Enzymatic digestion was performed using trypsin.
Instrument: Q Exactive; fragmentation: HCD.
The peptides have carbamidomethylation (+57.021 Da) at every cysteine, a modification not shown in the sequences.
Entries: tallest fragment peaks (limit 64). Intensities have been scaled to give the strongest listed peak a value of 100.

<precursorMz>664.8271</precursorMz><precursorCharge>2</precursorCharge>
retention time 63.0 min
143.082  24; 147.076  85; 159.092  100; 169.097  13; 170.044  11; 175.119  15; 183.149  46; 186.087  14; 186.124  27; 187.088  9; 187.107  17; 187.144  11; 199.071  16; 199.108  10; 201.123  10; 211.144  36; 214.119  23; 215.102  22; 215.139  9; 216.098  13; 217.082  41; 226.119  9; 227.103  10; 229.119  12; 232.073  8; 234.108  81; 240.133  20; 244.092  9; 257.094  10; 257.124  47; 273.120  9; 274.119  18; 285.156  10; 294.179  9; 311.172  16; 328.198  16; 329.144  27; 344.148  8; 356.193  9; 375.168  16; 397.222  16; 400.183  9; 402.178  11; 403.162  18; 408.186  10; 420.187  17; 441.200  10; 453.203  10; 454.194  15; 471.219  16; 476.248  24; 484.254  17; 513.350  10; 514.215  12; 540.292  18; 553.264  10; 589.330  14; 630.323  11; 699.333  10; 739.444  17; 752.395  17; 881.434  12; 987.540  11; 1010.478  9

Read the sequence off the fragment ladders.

The precursor m/z of 664.8271 at charge 2+ translates to a neutral mass of 1327.640 Da.

y series, reading in from the C-terminus, initial value water plus a proton (19.018):
y1 147.076: +128.058 = Q
y2 234.108: +87.032 = S
y3 420.187: +186.079 = W
y5 630.323: +210.136 = a gap that could be L/I + P
Going from the last y ion to the whole peptide (MH+): 698.32 = an open gap

From the N-terminus, the b series, with one proton (1.007) as its origin:
b2 143.082: +142.075 = possibly A + A
b3 257.124: +114.042 = N
b4 356.193: +99.069 = V
b5 471.219: +115.026 = D
b7 699.333: +228.114 = a gap that could be D + L/I, or E + V

So far the sequence reads <142.075>NVD<228.114><210.136>WSQ, with masses in place of the unread parts.

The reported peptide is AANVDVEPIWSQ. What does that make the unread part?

142.075 Da is AA, whose residues add up to 142.074.
228.114 Da is VE, whose residues add up to 228.111.
210.136 Da is PI, whose residues add up to 210.137.
Peptide mass: 1327.641 Da (calculated).

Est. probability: 99%
Fragment ions: b2 143.082; y1 147.076; imm(W) 159.092; int. PI-28 183.149; int. AN 186.087; int. NV-28 186.124; int. VD-28 187.107; int. EP-28 199.108; int. VE-28 201.123; int. PI 211.144; int. NV 214.119; int. VD 215.102; y2-18 216.098; y2-17 217.082; int. EP 227.103; int. VE 229.119; y2 234.108; b3 257.124; int. WS 274.119; int. ANV 285.156; a4 328.198; int. NVD 329.144; b4 356.193; int. PIW 397.222; int. ANVD 400.183; y3-18 402.178; y3-17 403.162; y3 420.187; int. DVEP 441.200; b5-17 454.194; b5 471.219; int. PIWS 484.254; b6-17 553.264; y5 630.323; b7 699.333